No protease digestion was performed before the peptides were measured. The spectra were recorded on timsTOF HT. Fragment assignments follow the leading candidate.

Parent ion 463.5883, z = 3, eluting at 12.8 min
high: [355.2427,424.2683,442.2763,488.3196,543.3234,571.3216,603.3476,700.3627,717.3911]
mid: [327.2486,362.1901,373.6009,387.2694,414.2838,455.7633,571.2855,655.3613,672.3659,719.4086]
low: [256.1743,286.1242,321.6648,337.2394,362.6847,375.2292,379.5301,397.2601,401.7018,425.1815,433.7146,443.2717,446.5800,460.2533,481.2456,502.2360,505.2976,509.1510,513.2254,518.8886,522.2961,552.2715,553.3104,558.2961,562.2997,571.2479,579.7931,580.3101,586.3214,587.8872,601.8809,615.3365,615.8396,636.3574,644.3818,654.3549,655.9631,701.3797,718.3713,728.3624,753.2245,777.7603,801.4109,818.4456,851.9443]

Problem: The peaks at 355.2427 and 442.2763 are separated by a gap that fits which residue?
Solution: The distance between the peaks is 87.0336, which fits the residue mass of serine (S), 87.0320.

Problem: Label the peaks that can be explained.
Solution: y3 (387.2694), y4 (488.3196), y5 (603.3476), y6 (717.3911), y7 (818.4456), b2 (256.1743), b3 (355.2427), b4 (442.2763), b5 (571.3216), b6 (672.3659), b10++ (579.7931), y5-NH3 (586.3214), y6-NH3 (700.3627), y7-NH3 (801.4109), y10-H2O++ (558.2961), b3-H2O (337.2394), b4-H2O (424.2683), b5-H2O (553.3104), b6-H2O (654.3549), b10-NH3++ (571.2855), a3 (327.2486), a4 (414.2838), a5 (543.3234)

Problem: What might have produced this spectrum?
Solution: RVVSETNDTRVL - 0.99